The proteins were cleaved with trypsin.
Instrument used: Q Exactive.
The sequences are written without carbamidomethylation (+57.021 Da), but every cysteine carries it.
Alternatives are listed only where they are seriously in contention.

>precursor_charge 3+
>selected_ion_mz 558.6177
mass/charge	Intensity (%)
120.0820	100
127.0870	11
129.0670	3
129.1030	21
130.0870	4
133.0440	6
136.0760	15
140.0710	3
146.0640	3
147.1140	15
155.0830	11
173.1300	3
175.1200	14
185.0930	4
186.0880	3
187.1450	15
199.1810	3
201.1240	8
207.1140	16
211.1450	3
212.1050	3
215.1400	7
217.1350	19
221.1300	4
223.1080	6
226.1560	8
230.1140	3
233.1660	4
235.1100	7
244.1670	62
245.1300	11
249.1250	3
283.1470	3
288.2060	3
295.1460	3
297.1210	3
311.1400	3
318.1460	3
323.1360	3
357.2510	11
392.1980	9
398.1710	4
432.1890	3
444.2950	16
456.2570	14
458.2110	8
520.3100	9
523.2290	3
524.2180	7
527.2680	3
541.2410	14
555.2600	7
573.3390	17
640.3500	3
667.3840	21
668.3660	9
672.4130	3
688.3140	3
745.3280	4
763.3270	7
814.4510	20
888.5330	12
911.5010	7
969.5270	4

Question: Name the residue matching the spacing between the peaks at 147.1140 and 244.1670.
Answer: The two peaks differ by 97.0530; this matches proline (P), residue mass 97.0528.

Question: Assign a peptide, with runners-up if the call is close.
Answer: QTQGSGFGPFFYLPK
Reliability: 99%

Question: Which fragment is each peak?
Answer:
ion	m/z
Imm-F	120.0820
y_2	244.1670
y_1-H2O	129.1030
y_5	667.3840
y_6	814.4510
internal-PF-CO	217.1350
y_1	147.1140
Imm-Y	136.0760
b_6-H2O	541.2410
y_7(2+)	456.2570
y_3	357.2510
internal-GP-CO	127.0870
internal-PF	245.1300
internal-GP	155.0830
y_4	520.3100
internal-PFF	392.1980
y_2-H2O	226.1560
internal-FFY	458.2110
y_7	911.5010
internal-PFFY	555.2600
b_8-H2O	745.3280
y_1-NH3	130.0870
b_4-NH3	398.1710
internal-FF	295.1460
internal-FY	311.1400
internal-FY-CO	283.1470
internal-QG	186.0880
b_2-H2O	212.1050
b_2	230.1140
b_7-H2O	688.3140
internal-LP	211.1450

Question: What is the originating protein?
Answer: Malate synthase (MLS, Q9LZC3), residues 215 to 229.